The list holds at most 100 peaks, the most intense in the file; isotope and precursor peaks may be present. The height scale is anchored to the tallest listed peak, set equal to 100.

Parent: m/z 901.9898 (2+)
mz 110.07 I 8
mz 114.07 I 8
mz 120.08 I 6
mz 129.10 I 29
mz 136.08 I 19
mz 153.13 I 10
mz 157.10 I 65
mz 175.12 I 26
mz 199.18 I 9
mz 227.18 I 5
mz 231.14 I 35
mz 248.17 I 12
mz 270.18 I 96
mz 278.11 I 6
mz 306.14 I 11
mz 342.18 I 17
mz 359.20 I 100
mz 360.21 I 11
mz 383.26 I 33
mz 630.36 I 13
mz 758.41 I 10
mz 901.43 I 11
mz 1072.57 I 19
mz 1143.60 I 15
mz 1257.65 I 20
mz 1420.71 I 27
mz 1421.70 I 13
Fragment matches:
y1 +R 175.12
y3 +PS 359.20
y6 +TGI 630.36
y7 +Q 758.41
y10 +NSL 1072.57
y11 +A 1143.60
y12 +N 1257.65
y13 +Y 1420.71
b1 +(carb)-L 157.10
b2 +L 270.18
b3 +I 383.26
y3-NH3 342.18
a1 129.10
internal LI-CO 199.18
internal LI 227.18
internal YN 278.11
imm Y 136.08
y3 iso1 360.21
y13 iso1 1421.70
Leading candidate: (carb)-LLIYNANSLQTGIPSR [90%]
Formula: C79H131N23O25
Calculated monoisotopic mass: 1801.9686 Da
Error: -2.0 ppm
Bond coverage: 10 of 15
Measured neutral mass: 1801.965 Da
Order taken from the database: N7-L9, T11-I13, P14-S15

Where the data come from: Sample species: Rattus norvegicus. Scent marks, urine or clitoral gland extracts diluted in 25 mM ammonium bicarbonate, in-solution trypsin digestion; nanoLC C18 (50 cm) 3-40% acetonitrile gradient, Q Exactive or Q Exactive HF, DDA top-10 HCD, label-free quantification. Sample details: method: nanoLC-MS/MS, data-dependent acquisition, label-free. For digestion, trypsin was used.